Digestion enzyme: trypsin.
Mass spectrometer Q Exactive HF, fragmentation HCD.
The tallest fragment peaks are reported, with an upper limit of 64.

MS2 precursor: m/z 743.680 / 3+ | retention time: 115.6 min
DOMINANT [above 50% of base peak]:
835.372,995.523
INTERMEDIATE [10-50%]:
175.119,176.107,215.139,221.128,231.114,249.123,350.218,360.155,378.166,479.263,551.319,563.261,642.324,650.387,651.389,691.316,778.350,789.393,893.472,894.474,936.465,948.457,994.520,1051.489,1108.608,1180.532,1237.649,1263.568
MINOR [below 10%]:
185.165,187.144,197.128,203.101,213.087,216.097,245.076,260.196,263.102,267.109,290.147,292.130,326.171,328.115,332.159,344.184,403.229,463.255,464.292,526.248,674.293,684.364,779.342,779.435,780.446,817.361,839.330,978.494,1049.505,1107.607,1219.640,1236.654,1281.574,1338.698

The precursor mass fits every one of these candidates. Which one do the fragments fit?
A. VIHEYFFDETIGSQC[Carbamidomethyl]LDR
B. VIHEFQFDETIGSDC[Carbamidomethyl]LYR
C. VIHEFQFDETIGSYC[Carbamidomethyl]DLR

Candidate A.

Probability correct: 0.99
Fragment annotation:
ion	m/z
y1+	175.119
a2+	185.165
y2+	290.147
int ETI-H2O	326.171
int ETI	344.184
b3+	350.218
y3+	403.229
b4+	479.263
b8++	526.248
y4+	563.261
b5+	642.324
y5-NH3+	674.293
y5+	691.316
y6+	778.350
b6+	789.393
y7-H2O+	817.361
y7+	835.372
b7+	936.465
y8+	948.457
y9+	1049.505
b8+	1051.489
b9+	1180.532
b10-H2O+	1263.568
b10+	1281.574
Likely also present: FTEITNEVSGFIK/2 at m/z 742.88, with b2+ 249.123, y2+ 260.196, b3+ 378.166, y5+ 551.319, y6+ 650.387, y7+ 779.435, y8+ 893.472, y9+ 994.520, y10+ 1107.607, y11+ 1236.654